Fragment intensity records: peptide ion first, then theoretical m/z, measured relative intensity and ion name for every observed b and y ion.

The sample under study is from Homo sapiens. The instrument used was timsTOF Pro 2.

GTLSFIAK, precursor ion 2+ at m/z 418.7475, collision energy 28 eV
{218.150, 6586} [y2]
{331.234, 4326} [y3]
{478.302, 6201} [y4]
{565.334, 5000} [y5]
{678.419, 9999} [y6]
{779.466, 4567} [y7]

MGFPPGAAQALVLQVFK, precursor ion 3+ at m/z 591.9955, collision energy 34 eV
{459.295, 8857} [y8²⁺]
{587.265, 3903} [b6]
{634.392, 6855} [y5]
{658.302, 9999} [b7]
{719.924, 7045} [y14²⁺]
{733.461, 8568} [y6]
{793.459, 7236} [y15²⁺]
{846.545, 6572} [y7]
{928.435, 7045} [b10]

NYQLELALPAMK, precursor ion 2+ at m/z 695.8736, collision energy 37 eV
{406.172, 6967} [b3]
{446.243, 5454} [y4]
{559.327, 9696} [y5]
{630.364, 4343} [y6]
{743.448, 7978} [y7]
{832.420, 9999} [b7]
{872.491, 2121} [y8]
{985.575, 6464} [y9]
{1113.594, 6362} [b10]
{1113.634, 6362} [y10]